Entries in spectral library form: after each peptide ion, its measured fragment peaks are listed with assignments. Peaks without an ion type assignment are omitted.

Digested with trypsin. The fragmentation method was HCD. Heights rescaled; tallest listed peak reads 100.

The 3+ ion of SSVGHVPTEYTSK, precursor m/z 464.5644
1) 147.077 ... 27.5 [a2]
2) 147.113 ... 100.0 [y1]
3) 175.071 ... 12.3 [b2]
4) 216.135 ... 4.2 [y2-H2O]
5) 234.146 ... 12.1 [y2]
6) 335.193 ... 14.3 [y3]
7) 413.203 ... 6.2 [y7^2]
8) 440.225 ... 6.5 [a5]
9) 450.212 ... 5.0 [b5-H2O]
10) 468.220 ... 10.7 [b5]
11) 498.256 ... 10.7 [y4]
12) 567.283 ... 6.8 [b6]
13) 627.297 ... 7.2 [y5]
14) 728.345 ... 9.7 [y6]
15) 807.385 ... 8.2 [y7-H2O]
16) 825.395 ... 53.0 [y7]
17) 924.477 ... 8.3 [y8]
Confidence: very high

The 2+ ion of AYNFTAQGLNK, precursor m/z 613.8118
1) 129.102 ... 100.0 [y1-H2O]
2) 130.086 ... 23.5 [y1-NH3]
3) 136.075 ... 93.9 [imm. Y]
4) 147.113 ... 45.2 [y1]
5) 207.113 ... 81.7 [a2]
6) 235.107 ... 26.3 [b2]
7) 261.156 ... 20.7 [y2]
8) 349.147 ... 14.9 [b3]
9) 431.259 ... 22.8 [y4]
10) 731.402 ... 42.9 [y7]
11) 878.471 ... 21.9 [y8]
12) 992.512 ... 22.4 [y9]
Confidence: very high